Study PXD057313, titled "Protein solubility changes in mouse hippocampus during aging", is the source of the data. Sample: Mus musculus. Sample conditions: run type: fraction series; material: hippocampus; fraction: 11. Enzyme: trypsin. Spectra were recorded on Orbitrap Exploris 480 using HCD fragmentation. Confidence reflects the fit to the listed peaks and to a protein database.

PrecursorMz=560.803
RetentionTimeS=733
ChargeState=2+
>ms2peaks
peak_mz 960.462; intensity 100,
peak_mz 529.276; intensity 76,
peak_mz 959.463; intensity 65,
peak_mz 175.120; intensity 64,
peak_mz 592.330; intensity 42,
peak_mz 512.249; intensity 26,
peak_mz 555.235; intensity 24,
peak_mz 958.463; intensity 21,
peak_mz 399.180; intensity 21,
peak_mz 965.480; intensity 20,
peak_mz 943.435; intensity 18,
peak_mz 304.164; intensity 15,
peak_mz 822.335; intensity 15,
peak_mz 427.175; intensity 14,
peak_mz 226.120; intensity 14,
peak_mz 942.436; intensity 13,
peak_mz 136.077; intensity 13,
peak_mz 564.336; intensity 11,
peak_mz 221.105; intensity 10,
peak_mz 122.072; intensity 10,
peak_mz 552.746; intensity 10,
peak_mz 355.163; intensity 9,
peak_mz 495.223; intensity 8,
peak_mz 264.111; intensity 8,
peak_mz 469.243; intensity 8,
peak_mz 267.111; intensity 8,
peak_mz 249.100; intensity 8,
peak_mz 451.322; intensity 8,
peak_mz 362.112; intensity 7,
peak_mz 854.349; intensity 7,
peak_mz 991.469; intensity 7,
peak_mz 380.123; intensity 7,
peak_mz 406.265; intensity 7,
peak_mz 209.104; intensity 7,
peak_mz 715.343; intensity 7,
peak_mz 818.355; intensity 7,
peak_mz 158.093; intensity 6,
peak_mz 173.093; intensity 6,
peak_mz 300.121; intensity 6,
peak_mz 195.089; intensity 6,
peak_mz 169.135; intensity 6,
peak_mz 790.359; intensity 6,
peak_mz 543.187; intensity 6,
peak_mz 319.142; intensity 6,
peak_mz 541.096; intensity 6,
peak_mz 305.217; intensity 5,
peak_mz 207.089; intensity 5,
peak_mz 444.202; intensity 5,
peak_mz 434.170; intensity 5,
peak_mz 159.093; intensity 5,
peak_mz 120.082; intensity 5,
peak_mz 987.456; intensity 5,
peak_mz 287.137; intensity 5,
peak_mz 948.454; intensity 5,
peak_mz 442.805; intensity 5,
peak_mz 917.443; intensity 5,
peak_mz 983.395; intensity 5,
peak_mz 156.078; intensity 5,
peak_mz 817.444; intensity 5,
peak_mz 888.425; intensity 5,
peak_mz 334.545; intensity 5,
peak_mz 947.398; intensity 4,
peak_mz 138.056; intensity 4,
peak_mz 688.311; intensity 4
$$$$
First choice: [TMTpro]-TGEPQER
Est. probability: 70%
Alternative assignments: n/a
Neutral mass: 1119.591 Da
Fragment ions:
- y1-NH3, 158.093
- y1, 175.120
- y2-NH3, 287.137
- y2, 304.164
- cleaved tag, 305.217
- int EPQ, 355.163
- b1, 406.265
- y4-NH3, 512.249
- y4, 529.276
- a3, 564.336
- b3, 592.330
- y6, 715.343
- b5, 817.444